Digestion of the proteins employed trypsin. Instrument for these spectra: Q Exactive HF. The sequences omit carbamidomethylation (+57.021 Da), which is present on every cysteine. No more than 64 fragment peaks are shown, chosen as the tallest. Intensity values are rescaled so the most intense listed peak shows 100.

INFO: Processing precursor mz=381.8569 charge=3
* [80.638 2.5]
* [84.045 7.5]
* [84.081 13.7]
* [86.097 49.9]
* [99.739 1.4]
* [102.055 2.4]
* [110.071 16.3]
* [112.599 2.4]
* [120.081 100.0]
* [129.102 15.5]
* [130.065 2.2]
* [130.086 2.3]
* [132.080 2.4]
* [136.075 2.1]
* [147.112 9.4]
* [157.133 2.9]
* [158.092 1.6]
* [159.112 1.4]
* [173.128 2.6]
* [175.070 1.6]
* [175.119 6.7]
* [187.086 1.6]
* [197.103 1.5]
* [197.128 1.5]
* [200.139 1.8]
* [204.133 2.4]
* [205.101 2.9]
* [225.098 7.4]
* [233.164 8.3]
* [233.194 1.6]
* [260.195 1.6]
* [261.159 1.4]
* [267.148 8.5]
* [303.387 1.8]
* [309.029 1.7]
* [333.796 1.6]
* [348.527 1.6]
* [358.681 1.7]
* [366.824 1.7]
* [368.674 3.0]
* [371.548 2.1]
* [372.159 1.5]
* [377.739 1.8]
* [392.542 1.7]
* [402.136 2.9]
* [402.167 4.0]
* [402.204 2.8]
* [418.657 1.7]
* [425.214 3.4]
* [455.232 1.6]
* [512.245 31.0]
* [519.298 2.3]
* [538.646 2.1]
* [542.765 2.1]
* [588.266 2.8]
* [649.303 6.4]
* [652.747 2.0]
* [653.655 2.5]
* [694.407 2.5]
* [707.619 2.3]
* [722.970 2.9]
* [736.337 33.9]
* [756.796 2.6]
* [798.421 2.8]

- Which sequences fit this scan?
  FFLSHSSYR [0.99]

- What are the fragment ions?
  86.097	Imm-L/I
110.071	Imm-H
120.081	Imm-F
136.075	Imm-Y
158.092	y1-NH3
175.070	SS internal
175.119	y1
197.103	SH-CO internal
225.098	SH internal
233.164	FL-CO internal
261.159	FL internal
267.148	a2
368.674	y6^2
425.214	y3
512.245	y4
649.303	y5
736.337	y6

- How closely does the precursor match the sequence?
  The theoretical value, m/z 381.8576, yields a relative error of -1.8 ppm.